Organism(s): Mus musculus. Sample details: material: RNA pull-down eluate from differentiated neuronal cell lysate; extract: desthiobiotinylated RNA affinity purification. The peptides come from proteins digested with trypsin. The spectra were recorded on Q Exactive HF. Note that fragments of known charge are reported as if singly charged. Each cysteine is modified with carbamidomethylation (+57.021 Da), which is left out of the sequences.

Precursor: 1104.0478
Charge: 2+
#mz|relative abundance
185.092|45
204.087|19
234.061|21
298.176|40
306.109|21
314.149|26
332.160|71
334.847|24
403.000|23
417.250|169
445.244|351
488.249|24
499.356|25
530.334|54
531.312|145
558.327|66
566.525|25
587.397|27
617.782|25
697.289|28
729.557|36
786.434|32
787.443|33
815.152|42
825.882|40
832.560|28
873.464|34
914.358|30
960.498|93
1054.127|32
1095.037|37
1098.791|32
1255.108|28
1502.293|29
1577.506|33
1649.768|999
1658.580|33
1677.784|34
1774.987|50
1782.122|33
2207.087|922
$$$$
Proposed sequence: IPSFLPNSDEFSSPSAPSVTK (prob. 90%)
PTMs: none
Chemical formula: C99H151N23O34
Calculated monoisotopic mass: 2206.0794 Da
Explained intensity: 80%
Cleavages seen: 7 of 20
Protein: A-kinase anchor protein 13 (Akap13, E9Q394)
Position in protein: 2661-2681
Taxon: Mus musculus
Precursor neutral mass: 2206.081 Da
Residues whose order the peaks leave open: I1-S3, P6-F11, P14-A16, P17-K21
Peak assignments:
| m/z | ion |
|---|---|
| 185.092 | int. PS |
| 298.176 | b3 |
| 314.149 | int. PSF-H2O |
| 332.160 | int. PSF |
| 417.250 | a4 |
| 445.244 | b4 |
| 530.334 | a5 |
| 531.312 | y5 |
| 558.327 | b5 |
| 786.434 | y8 |
| 873.464 | y9 |
| 960.498 | y10 |
| 1095.037 | parent-H2O 2+ |
| 1649.768 | y16 |
| 2207.087 | parent |